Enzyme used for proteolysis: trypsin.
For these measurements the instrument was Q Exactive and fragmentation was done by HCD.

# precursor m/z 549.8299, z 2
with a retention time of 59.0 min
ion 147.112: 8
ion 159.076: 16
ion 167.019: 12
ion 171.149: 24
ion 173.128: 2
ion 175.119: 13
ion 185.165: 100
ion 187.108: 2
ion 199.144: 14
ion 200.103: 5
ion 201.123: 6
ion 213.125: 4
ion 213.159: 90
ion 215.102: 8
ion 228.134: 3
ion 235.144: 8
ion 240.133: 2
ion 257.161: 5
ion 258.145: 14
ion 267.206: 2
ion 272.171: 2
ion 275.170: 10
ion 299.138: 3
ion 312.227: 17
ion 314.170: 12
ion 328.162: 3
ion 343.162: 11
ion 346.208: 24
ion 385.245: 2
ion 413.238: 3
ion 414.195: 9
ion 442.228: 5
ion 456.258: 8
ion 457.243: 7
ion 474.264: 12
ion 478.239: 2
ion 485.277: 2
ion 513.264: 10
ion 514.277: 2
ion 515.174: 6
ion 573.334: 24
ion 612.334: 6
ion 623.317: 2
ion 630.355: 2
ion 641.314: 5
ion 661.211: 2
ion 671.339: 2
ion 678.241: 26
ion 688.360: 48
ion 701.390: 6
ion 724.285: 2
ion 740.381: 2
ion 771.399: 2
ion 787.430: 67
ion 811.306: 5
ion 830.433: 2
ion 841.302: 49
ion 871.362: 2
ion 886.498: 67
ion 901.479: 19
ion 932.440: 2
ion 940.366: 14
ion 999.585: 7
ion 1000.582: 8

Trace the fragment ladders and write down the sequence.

Precursor: m/z 549.8299; charge: 2+; neutral mass: 1097.645 Da.

y series read C-terminus first; origin at water plus a proton (19.018):
y1 147.112: +128.094 = K
y2 275.170: +128.058 = Q
y3 346.208: +71.038 = A
y4 474.264: +128.056 = Q
y5 573.334: +99.070 = V
y6 688.360: +115.026 = D
y7 787.430: +99.070 = V
y8 886.498: +99.068 = V
y9 999.585: +113.087 = L/I
Between the last y ion and the whole peptide (MH+): 99.07 = V

Take a proton (1.007) as the start and read the b series from the N-terminus:
b2 213.159: +212.152 = perhaps L/I + V (order unknown)
b3 312.227: +99.068 = V

The matching sequence is VLVVDVQAQK, which has a calculated mass of 1097.644 Da. The steps do not tell L from I, so the letters chosen there are not shown by the ladders.

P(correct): 99%
Fragment matches:
147.112 → y1+
171.149 → int VV-CO
185.165 → a2+
187.108 → int VD-CO
199.144 → int VV
200.103 → int QA
213.159 → b2+
215.102 → int VD
228.134 → int VQ
257.161 → y2-H2O+
258.145 → y2-NH3+
275.170 → y2+
312.227 → b3+
314.170 → int VVD
328.162 → int QAQ
343.162 → int DVQ
346.208 → y3+
413.238 → int VVDV
414.195 → int DVQA
442.228 → int VDVQ
456.258 → y4-H2O+
457.243 → y4-NH3+
474.264 → y4+
573.334 → y5+
671.339 → y6-NH3+
688.360 → y6+
787.430 → y7+
886.498 → y8+
999.585 → y9+
1000.582 → y9+ 13C